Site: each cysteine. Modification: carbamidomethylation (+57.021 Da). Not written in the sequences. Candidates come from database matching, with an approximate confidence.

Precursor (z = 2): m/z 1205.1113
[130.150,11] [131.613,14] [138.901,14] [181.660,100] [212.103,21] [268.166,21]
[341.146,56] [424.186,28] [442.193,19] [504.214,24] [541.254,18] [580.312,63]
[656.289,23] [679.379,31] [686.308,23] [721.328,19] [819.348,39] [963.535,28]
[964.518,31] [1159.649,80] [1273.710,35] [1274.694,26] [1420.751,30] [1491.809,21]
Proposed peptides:
1. YPNETVDVAFNPVGQVVGQFTK (90%)
Modified residues: none
Monoisotopic mass: 2408.2012 Da
Error: +2.8 ppm
Explained intensity: 64%
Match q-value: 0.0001
Neutral mass: 2408.208 Da
Fragment annotation: [(580.312, "y5"), (679.379, "y6 +V"), (963.535, "y9 +GQV"), (1159.649, "y11 +PV"), (1273.710, "y12 +N"), (1420.751, "y13 +F"), (1491.809, "y14 +A"), (504.214, "b4"), (819.348, "b7 +TVD"), (686.308, "b6-H2O"), (212.103, "internal-PN"), (341.146, "internal-PNE"), (442.193, "internal-PNET"), (656.289, "internal-PNETVD")]

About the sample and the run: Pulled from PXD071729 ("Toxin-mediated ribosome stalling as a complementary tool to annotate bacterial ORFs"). Sample organism: Mycobacterium tuberculosis H37Rv. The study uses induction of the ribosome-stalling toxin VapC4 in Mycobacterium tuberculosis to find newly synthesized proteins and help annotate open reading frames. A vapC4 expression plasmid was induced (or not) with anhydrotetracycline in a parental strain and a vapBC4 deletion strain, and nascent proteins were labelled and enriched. Protein cleavage by trypsin. MS instrument: Orbitrap Eclipse.